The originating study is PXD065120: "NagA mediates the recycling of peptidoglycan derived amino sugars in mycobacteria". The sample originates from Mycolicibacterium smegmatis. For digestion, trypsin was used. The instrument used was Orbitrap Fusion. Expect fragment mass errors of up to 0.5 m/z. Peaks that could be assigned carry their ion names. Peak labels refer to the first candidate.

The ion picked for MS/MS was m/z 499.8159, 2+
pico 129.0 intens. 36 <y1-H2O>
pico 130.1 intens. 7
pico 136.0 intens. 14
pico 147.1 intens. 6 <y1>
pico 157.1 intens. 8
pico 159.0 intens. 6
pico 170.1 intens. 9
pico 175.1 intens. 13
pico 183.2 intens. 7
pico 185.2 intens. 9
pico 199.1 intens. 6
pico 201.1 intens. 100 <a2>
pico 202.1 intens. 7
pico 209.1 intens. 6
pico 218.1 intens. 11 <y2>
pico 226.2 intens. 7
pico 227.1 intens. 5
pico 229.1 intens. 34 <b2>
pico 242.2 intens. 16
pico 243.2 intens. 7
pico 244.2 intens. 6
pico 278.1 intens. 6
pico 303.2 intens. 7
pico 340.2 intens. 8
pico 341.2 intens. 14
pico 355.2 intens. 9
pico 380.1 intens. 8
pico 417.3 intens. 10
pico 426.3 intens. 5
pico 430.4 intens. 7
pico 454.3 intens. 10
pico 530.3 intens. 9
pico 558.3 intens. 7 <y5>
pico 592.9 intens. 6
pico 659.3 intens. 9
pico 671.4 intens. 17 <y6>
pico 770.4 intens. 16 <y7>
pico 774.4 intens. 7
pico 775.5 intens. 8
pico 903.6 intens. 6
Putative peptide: DLVLQLVAK 99%
Chemical formula: C46H83N11O13
Theoretical neutral mass: 997.6172 Da
Bonds covered: 5 of 8
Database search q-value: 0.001
Taxon: Mycolicibacterium smegmatis
Residues whose order the peaks leave open: D1-L2, Q5-V7